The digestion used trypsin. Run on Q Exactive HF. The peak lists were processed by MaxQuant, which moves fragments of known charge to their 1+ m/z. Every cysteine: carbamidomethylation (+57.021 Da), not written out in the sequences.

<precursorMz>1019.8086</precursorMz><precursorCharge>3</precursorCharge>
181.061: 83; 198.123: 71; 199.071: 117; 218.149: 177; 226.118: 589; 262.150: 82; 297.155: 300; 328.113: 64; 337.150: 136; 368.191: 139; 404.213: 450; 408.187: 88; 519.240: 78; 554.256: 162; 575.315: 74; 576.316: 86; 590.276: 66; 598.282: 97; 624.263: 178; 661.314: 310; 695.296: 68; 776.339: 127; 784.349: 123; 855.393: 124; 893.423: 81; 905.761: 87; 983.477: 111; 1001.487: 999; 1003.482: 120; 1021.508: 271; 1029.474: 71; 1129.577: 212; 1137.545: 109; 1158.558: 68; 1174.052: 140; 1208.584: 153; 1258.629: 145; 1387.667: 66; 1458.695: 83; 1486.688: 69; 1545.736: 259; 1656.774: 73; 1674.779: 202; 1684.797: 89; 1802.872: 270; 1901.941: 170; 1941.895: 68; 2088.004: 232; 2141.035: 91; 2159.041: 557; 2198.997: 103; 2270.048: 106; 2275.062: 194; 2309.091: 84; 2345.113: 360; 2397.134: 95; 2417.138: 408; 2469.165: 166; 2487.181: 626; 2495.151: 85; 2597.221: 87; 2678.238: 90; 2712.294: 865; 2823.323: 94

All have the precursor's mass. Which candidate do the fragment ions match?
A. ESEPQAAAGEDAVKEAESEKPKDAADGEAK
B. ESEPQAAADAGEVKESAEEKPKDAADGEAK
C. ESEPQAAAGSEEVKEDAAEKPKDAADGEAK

B, which is ESEPQAAADAGEVKESAEEKPKDAADGEAK.

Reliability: 0.99
Explained peaks:
218.15 → y_2
404.21 → y_4
519.24 → y_5
590.28 → y_6
661.31 → y_7
776.34 → y_8
1001.49 → y_10
1129.58 → y_11
1258.63 → y_12
1387.67 → y_13
1458.70 → y_14
1545.74 → y_15
1674.78 → y_16
1802.87 → y_17
1901.94 → y_18
2088.00 → y_20
2159.04 → y_21
1137.55 → y_22²⁺
2345.11 → y_23
1208.58 → y_24²⁺
2487.18 → y_25
2712.29 → y_27
784.35 → b_8
983.48 → y_10-H2O
1656.77 → y_16-H2O
893.42 → y_17-NH3²⁺
2141.04 → y_21-H2O
2469.17 → y_25-H2O
2597.22 → y_26-H2O
2823.32 → y_28-H2O
199.07 → b_2-H2O
328.11 → b_3-H2O
624.26 → b_6-H2O
695.30 → b_7-H2O
198.12 → internal-PQ-CO
226.12 → internal-PQ
297.16 → internal-PQA
368.19 → internal-PQAA
554.26 → internal-PQAAAD
598.28 → internal-PKDAAD